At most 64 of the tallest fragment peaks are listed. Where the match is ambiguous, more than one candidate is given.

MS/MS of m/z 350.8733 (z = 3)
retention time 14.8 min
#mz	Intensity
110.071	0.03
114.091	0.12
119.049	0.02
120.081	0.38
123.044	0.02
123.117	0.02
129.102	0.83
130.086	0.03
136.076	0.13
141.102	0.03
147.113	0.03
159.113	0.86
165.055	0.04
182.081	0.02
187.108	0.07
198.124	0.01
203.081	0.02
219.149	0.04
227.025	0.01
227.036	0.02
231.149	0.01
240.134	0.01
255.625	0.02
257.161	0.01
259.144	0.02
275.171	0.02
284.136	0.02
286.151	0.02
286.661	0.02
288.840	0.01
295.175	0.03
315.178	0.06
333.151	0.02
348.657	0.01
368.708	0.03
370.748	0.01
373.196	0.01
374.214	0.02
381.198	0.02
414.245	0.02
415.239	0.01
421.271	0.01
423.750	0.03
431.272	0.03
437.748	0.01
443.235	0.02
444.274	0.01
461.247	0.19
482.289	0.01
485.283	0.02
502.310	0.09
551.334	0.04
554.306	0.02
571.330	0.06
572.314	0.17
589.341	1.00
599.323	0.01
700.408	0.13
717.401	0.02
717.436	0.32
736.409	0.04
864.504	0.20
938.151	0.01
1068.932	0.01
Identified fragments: y1 +K 147.11, y2 +Q 275.17, y3 +R 431.27, y4 +A 502.31, y5 +S 589.34, y5++ 295.18, y6 +K 717.44, y7 +F 864.50, y7+++ 288.84, y8++ +V 482.29, b2 +SV 187.11, y1-H2O 129.10, y1-NH3 130.09, y2-H2O 257.16, y3-NH3 414.25, y4-NH3 485.28, y5-H2O 571.33, y5-NH3 572.31, y5-NH3++ 286.66, y6-NH3 700.41, y7-H2O++ 423.75, a2 159.11, internal SAR 315.18, internal SARQ 443.24, imm. F 120.08
Leading candidate: SVFKSARQK
Estimated probability: 99%
Modified residues: none
Theoretical neutral mass: 1049.5982 Da
Matched intensity: 80%
Cleavages seen: 8 of 8
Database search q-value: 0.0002
Source protein: SWI/SNF-related matrix-associated actin-dependent regulator of chromatin subfamily A member 2 (SMARCA2, P51531)
Protein positions: 1497-1505
Species: Homo sapiens
Order taken from the database: none

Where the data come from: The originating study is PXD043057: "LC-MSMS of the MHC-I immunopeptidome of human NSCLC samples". Sample from Homo sapiens. Conditions of this sample: material: lung tumor tissue; clinical group: non-small cell lung carcinoma; extract: MHC class I immunoprecipitation (W6/32), eluted peptides. The peptides went into the measurement without being digested by a protease. These spectra were measured on orbitrap.